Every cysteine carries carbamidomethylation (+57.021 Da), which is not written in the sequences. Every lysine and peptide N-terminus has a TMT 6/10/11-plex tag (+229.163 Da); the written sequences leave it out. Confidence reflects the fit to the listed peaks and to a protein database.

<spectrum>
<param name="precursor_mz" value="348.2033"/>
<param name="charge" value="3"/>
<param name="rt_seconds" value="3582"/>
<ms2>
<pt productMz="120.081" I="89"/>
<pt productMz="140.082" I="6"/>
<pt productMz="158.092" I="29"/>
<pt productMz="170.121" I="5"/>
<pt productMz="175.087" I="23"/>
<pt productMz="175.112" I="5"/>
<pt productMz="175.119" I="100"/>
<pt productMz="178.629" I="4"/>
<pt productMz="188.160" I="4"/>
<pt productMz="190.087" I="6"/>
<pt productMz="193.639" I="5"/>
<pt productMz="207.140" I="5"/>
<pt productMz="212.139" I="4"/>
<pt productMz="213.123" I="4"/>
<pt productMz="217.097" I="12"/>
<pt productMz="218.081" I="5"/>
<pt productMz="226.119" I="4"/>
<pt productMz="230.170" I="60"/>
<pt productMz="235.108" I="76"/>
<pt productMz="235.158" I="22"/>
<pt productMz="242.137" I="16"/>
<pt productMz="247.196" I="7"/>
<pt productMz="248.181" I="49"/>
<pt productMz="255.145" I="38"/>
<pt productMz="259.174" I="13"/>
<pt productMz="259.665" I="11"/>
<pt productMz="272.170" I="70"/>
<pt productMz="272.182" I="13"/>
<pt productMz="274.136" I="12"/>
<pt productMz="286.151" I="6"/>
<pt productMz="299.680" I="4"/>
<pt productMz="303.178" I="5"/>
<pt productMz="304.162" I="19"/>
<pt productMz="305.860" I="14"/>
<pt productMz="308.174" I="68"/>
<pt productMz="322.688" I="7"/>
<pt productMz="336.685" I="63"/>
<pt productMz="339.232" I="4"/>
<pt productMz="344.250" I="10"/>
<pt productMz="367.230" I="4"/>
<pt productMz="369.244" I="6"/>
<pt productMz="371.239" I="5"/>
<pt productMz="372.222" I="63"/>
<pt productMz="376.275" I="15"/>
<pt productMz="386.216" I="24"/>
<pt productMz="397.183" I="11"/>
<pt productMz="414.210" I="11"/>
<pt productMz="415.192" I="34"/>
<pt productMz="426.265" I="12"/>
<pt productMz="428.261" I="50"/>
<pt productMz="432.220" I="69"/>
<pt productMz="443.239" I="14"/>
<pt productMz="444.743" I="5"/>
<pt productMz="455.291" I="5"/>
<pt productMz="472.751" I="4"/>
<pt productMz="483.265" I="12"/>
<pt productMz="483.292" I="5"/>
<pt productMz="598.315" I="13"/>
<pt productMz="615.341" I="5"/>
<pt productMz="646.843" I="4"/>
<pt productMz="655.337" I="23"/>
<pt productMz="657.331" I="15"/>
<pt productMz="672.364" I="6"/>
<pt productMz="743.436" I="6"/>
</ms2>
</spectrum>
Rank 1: RGGDGVPR
Match confidence: very high
Formula: C40[13C]4H76N15[15N]O13; Monoisotopic mass: 1041.5882 Da; Bonds covered: 5 of 7; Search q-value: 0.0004; Precursor neutral mass: 1041.588 Da
Matched peaks: 175.119 (y1), 272.170 (y2), 371.239 (y3), 428.261 (y4), 657.331 (y7), 193.639 (b1(2+)), 615.341 (b4), 308.174 (b4(2+)), 672.364 (b5), 336.685 (b5(2+)), 386.216 (b6(2+)), 158.092 (y1-17), 255.145 (y2-17), 426.265 (b2-17), 483.292 (b3-17), 598.315 (b4-17), 655.337 (b5-17), 230.170 (tag ion)

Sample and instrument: The sample is from Homo sapiens. Conditions of this sample: material: lung tissue; clinical group: never-smoker lung adenocarcinoma without EGFR or ALK alteration; extract: tryptic peptides, high-pH reversed-phase fraction, global proteome; fraction: 16. The proteins underwent trypsin digestion. Instrument and fragmentation method: Q Exactive, HCD.